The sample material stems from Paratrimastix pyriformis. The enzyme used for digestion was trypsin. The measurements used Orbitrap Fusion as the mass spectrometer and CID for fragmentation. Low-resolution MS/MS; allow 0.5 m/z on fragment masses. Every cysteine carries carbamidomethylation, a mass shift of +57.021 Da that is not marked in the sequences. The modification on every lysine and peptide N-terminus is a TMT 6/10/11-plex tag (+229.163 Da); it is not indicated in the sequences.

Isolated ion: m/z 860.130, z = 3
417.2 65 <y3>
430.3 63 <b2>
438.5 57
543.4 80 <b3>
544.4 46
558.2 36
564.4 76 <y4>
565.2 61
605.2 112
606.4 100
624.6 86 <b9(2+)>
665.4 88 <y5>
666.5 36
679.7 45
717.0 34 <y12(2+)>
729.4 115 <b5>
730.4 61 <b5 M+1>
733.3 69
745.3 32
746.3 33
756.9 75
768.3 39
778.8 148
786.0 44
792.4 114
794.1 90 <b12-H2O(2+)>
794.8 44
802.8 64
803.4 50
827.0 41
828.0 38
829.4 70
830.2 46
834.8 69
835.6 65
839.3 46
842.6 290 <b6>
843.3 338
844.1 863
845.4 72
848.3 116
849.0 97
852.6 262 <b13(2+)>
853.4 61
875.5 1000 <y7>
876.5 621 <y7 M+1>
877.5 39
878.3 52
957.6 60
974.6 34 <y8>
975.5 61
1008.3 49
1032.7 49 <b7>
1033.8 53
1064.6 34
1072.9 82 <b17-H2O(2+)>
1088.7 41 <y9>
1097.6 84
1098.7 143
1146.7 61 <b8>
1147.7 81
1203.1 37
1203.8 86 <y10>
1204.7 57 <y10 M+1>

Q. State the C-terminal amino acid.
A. R (arginine).

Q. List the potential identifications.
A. SILGEIW[Trp->Kynurenin]NTQDNVPLTFELR
Conf.: 90%
Other candidates: none found

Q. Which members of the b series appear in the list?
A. b2, b3, b5, b6, b7, b8, b9 and b13.